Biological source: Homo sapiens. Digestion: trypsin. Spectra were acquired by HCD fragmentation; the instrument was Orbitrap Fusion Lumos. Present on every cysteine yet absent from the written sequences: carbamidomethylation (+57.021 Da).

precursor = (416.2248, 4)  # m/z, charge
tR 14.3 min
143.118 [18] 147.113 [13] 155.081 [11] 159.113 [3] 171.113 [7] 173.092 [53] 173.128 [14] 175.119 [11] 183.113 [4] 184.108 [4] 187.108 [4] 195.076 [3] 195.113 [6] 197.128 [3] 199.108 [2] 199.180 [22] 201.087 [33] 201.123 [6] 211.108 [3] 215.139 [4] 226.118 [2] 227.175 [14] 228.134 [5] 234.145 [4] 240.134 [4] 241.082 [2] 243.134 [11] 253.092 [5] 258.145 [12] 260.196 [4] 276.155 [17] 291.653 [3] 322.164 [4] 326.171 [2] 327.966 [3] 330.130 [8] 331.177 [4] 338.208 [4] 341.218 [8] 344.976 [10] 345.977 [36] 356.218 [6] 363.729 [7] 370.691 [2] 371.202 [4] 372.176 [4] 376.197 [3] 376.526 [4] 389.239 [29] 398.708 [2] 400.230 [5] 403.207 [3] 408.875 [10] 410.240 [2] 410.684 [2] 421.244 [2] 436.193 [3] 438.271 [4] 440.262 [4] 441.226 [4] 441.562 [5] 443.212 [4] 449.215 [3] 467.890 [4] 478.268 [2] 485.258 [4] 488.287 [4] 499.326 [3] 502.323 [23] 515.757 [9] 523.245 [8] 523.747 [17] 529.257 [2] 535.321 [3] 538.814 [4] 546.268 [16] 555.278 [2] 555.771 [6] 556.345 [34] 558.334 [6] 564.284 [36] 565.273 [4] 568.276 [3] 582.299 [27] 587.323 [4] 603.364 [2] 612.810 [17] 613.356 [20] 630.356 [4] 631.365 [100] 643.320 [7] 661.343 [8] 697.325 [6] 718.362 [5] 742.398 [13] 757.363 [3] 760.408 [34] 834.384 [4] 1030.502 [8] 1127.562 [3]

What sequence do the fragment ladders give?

A neutral mass of 1660.870 Da follows from the precursor at m/z 416.2248 with charge 4+.

y ladder (C-terminus first), start = water + proton (19.018):
y1 147.113: +128.095 = K
y2 234.145: +87.032 = S
y3 371.202: +137.057 = H
y5 582.299: +211.097 = perhaps N + P (order unknown)
y6 697.325: +115.026 = D
y7 834.384: +137.059 = H
y9 1030.502: +196.118 = perhaps P + V (order unknown)
y10 1127.562: +97.060 = P
Gap between the last y ion and the whole peptide (MH+): 534.32 = residues left unassigned

b series, N-terminal end first, starting from the mass of a proton (1.007):
b2 227.175: +226.168 = perhaps L/I + L/I
b3 341.218: +114.043 = N
b4 438.271: +97.053 = P
b5 535.321: +97.050 = P

Together the steps give [226.168]NPPP[196.118]HD[211.097]HSK, with each open stretch written as its mass.

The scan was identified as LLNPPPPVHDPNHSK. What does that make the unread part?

LL weighs 226.168, for the gap of 226.168.
PV weighs 196.121, for the gap of 196.118.
PN weighs 211.096, for the gap of 211.097.
Peptide mass: 1660.869 Da (calculated).

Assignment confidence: confident
Peak labels: 147.113 -> y1, 199.180 -> a2, 227.175 -> b2, 234.145 -> y2, 291.653 -> y5 2+, 341.218 -> b3, 371.202 -> y3, 376.526 -> y10 3+, 408.875 -> y11 3+, 421.244 -> b4-NH3, 436.193 -> int(PNHS), 438.271 -> b4, 441.226 -> y12 3+, 441.562 -> y12 3+ isotope, 449.215 -> int(PVHD), 488.287 -> int(PPPPV), 515.757 -> y9 2+, 535.321 -> b5, 546.268 -> int(PPVHD), 555.278 -> y10-H2O 2+, 555.771 -> y10-NH3 2+, 564.284 -> y10 2+, 565.273 -> y5-NH3, 582.299 -> y5, 612.810 -> y11 2+, 643.320 -> int(PPPVHD), 697.325 -> y6, 718.362 -> y13 2+, 834.384 -> y7, 1030.502 -> y9, 1127.562 -> y10